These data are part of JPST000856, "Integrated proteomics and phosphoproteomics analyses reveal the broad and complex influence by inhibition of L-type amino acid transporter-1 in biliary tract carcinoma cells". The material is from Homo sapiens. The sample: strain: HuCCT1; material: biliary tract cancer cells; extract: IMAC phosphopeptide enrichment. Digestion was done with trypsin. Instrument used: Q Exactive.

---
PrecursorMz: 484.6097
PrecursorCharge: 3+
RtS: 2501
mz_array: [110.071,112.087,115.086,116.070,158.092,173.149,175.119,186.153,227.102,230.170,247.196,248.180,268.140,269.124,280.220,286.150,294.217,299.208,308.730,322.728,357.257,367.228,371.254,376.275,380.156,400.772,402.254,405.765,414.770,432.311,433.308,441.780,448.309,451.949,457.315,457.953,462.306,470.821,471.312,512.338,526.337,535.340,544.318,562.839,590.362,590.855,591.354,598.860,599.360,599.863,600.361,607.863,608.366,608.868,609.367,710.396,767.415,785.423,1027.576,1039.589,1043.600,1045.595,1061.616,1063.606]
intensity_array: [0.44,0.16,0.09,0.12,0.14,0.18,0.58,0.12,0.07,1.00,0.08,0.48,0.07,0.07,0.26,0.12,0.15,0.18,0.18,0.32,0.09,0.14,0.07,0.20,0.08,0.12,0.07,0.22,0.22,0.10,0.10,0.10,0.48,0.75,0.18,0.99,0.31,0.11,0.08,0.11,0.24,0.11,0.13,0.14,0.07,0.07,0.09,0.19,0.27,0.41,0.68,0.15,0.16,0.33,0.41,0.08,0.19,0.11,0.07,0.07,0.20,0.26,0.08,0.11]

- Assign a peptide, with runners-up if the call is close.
  [TMT6plex]-K[TMT6plex]GPS[Phospho]LQQR, confident

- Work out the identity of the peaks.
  {"y1": 175.119, "y4": 544.318, "b1++": 294.217, "b2++": 322.728, "b3++": 371.254, "y1-NH3": 158.092, "y2-NH3": 286.150, "y6-H3PO4": 710.396, "y7-H3PO4": 767.415, "b4-H3PO4++": 405.765, "b5-H3PO4++": 462.306, "b6-H3PO4++": 526.337, "b7-H3PO4++": 590.362, "p-H3PO4+++": 451.949, "imm R-NH3": 112.087, "whole tag": 230.170}

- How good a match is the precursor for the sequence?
  That is an error of +0.7 ppm, since the calculated m/z is 484.6094.

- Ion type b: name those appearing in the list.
  b1, b2 and b3.

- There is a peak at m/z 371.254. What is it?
  That's b3++ at m/z 371.254, in other words the first 3 residues (KGP), charge 2+.

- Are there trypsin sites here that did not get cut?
  1, located after K1.